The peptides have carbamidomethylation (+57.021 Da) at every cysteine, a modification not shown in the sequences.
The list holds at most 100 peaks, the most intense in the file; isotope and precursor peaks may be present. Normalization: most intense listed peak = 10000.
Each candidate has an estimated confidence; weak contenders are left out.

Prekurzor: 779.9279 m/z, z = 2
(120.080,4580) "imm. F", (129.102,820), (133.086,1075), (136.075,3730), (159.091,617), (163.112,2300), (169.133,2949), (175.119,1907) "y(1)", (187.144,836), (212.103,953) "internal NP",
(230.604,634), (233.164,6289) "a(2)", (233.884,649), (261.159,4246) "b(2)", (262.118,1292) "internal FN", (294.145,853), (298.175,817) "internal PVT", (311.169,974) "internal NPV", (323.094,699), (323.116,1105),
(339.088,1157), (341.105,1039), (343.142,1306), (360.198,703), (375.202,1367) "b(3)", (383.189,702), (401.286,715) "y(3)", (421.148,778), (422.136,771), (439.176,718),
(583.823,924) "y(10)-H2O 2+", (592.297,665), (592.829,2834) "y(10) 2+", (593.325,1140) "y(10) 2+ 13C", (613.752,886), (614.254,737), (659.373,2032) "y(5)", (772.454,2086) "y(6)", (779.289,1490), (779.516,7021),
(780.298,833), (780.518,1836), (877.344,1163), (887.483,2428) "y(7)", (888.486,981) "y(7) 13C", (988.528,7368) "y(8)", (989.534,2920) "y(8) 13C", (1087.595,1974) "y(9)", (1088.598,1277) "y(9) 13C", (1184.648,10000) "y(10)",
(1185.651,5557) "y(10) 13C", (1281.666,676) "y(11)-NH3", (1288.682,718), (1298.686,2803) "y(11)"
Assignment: LFNPVTDIEEIIR - 0.99
Chemical formula: C71H115N17O22
Monoisotopic mass: 1557.8403 Da
Precursor error: +0.6 ppm
Matched intensity: 64%
Cleavages seen: 9 of 12
Species: Homo sapiens
Cleavage: one end was not made by the enzyme

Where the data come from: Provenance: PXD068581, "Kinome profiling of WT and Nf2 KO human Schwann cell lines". The sample originates from Homo sapiens. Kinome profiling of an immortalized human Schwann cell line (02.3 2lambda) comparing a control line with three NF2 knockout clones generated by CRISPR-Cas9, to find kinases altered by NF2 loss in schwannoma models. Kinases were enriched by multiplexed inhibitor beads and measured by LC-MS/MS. Cell lysates (1 mg protein) enriched on multiplexed kinase inhibitor beads (MIB), eluted, reduced, alkylated, trypsin digested, desalted; nanoLC C18 120-min gradient, Orbitrap data-dependent HCD MS/MS. Experimental condition: strain: hTERT ipn02.3 2lambda Schwann cell line; material: cultured Schwann cells; genotype: NF2 knockout; clone: NF2 knockout clone 3; medium: DMEM with 10% fetal bovine serum; extract: multiplexed kinase inhibitor bead (MIB) enrichment. The digestion used trypsin. MS2 spectra: HCD, acquired on Q Exactive HF.